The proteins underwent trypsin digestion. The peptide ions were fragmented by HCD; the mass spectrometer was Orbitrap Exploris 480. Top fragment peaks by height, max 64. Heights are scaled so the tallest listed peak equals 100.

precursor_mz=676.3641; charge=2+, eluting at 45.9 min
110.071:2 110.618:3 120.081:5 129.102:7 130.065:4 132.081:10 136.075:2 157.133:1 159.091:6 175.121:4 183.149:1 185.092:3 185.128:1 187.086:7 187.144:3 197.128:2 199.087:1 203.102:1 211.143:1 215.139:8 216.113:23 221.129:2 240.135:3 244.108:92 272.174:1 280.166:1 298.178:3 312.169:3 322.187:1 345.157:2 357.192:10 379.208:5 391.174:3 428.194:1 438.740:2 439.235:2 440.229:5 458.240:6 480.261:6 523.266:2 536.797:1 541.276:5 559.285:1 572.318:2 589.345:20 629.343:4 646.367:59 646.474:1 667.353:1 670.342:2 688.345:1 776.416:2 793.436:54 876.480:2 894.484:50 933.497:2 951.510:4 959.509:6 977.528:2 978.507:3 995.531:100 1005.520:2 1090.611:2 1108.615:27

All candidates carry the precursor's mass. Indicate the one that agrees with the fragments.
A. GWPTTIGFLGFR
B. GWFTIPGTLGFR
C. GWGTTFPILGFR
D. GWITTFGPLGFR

Candidate D: GWITTFGPLGFR.

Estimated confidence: high
Assigned peaks:
175.12 → y(1)+
322.19 → y(2)+
379.21 → y(3)+
589.35 → y(5)+
646.37 → y(6)+
793.44 → y(7)+
894.48 → y(8)+
995.53 → y(9)+
1108.62 → y(10)+
244.11 → b(2)+
357.19 → b(3)+
458.24 → b(4)+
559.29 → b(5)+
572.32 → y(5)-NH3+
629.34 → y(6)-NH3+
776.42 → y(7)-NH3+
876.48 → y(8)-H2O+
438.74 → y(8)-H2O++
439.24 → y(8)-NH3++
977.53 → y(9)-H2O+
978.51 → y(9)-NH3+
1090.61 → y(10)-H2O+
440.23 → b(4)-H2O+
541.28 → b(5)-H2O+
688.35 → b(6)-H2O+
216.11 → a(2)+
667.35 → prec-H2O++
183.15 → internal PL-CO
185.09 → internal TT-H2O
187.14 → internal IT-CO
197.13 → internal IT-H2O
203.10 → internal TT
211.14 → internal PL
215.14 → internal IT
120.08 → Imm-F
159.09 → Imm-W